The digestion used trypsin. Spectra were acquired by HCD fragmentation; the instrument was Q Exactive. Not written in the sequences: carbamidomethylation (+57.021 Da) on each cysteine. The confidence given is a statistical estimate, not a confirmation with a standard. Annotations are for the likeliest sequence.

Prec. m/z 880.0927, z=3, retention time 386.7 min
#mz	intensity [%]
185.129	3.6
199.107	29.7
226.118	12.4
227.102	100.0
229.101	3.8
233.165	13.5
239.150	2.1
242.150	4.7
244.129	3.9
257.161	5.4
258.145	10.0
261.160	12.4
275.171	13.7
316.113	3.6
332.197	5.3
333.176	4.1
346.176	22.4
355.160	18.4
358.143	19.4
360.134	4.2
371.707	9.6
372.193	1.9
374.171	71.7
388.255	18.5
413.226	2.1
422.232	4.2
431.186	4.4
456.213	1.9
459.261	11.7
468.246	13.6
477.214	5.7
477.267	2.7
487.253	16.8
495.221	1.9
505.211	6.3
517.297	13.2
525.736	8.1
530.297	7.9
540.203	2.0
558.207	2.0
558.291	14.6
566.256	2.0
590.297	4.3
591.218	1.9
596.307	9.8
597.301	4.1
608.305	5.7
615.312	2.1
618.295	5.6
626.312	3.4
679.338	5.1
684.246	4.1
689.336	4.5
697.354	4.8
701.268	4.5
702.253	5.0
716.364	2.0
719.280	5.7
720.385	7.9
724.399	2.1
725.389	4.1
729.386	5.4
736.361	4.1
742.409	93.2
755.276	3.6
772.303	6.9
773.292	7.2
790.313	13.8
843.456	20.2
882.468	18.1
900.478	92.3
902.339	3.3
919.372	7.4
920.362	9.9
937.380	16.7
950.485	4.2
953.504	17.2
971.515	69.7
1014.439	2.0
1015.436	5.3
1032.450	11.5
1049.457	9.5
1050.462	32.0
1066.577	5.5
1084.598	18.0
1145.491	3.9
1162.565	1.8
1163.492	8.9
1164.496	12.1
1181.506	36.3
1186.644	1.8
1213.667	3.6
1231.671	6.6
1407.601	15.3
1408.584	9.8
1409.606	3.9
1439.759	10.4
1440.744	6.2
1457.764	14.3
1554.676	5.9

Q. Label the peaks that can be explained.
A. 275.17 y2 +QK; 388.26 y3 +L; 517.30 y4 +E; 742.41 y6 +PQ; 371.71 y6²⁺; 843.46 y7 +T; 422.23 y7²⁺; 900.48 y8 +G; 971.52 y9 +A; 1084.60 y10 +L; 1231.67 y11 +F; 1457.76 y13 +PE; 729.39 y13²⁺; 431.19 b5; 591.22 b6 +C; 719.28 b8 +GA; 790.31 b9 +A; 937.38 b10 +F; 1050.46 b11 +I; 1181.51 b12 +M; 1407.60 b14 +PE; 1554.68 b15 +F; 257.16 y2-H2O; 258.15 y2-NH3; 724.40 y6-H2O; 725.39 y6-NH3; 413.23 y7-H2O²⁺; 882.47 y8-H2O; 953.50 y9-H2O; 1213.67 y11-H2O; 1439.76 y13-H2O; 1440.74 y13-NH3; 720.39 y13-H2O²⁺; 701.27 b8-H2O; 702.25 b8-NH3; 772.30 b9-H2O; 773.29 b9-NH3; 919.37 b10-H2O; 920.36 b10-NH3; 1032.45 b11-H2O; 1163.49 b12-H2O; 185.13 internal-LA; 199.11 internal-TP; 226.12 internal-PQ; 227.10 internal-PE; 229.10 internal-MP; 233.17 internal-FI-CO; 242.15 internal-LQ; 261.16 internal-FI; 332.20 internal-AFI; 355.16 internal-PQE; 358.14 internal-MPE; 360.13 internal-CGAA; 374.17 internal-PEF; 468.25 internal-PQEL; 487.25 internal-PEFL; 505.21 internal-MPEF; 558.29 internal-PEFLA; 596.31 internal-PQELQ; 615.31 internal-PEFLAG; 1164.50 b12-H2O M+1

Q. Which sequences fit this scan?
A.
1. AGSTNCGAAFIMPEFLAGTPQELQK, 99%